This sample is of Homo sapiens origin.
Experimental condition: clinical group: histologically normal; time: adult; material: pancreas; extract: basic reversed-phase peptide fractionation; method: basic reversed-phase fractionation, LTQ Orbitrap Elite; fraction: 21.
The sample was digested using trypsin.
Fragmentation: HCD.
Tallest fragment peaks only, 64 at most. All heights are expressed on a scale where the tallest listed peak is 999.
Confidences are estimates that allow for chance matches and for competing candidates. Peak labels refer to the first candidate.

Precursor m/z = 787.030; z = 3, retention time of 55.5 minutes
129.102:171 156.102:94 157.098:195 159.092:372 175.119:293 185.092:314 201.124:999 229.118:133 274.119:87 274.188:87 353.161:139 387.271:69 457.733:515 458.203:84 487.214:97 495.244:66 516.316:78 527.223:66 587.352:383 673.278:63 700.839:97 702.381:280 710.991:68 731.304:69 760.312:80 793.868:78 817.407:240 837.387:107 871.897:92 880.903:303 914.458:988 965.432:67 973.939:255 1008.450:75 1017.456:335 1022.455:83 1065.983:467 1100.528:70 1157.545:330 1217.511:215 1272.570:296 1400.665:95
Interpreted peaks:
175.12: y(1)
274.19: y(2)
387.27: y(3)
516.32: y(4)
587.35: y(5)
702.38: y(6)
817.41: y(7)
914.46: y(8)
457.73: y(8)²⁺
1100.53: y(10)
1157.55: y(11)
1272.57: y(12)
1400.67: y(13)
700.84: y(13)²⁺
793.87: y(15)²⁺
837.39: y(16)²⁺
880.90: y(17)²⁺
973.94: y(18)²⁺
1017.46: y(19)²⁺
1065.98: y(20)²⁺
710.99: y(20)³⁺
229.12: b(2)
871.90: y(17)-H2O²⁺
965.43: y(18)-NH3²⁺
1008.45: y(19)-H2O²⁺
201.12: a(2)
157.10: internal-PS-CO
185.09: internal-PS
274.12: internal-SW
458.20: internal-PSWS
159.09: Imm-W
Suggested sequence: DIPSWSSGEKN[Deamidated]GGEPDDAELVR
Reliability: 99%
PTMs: deamidation on N11 | Formula: C99H151N27O40 | Theoretical neutral mass: 2358.0612 Da | Matched intensity: 87% | Cleavages seen: 18 of 21 | Organism: Homo sapiens | Precursor neutral mass: 2358.068 Da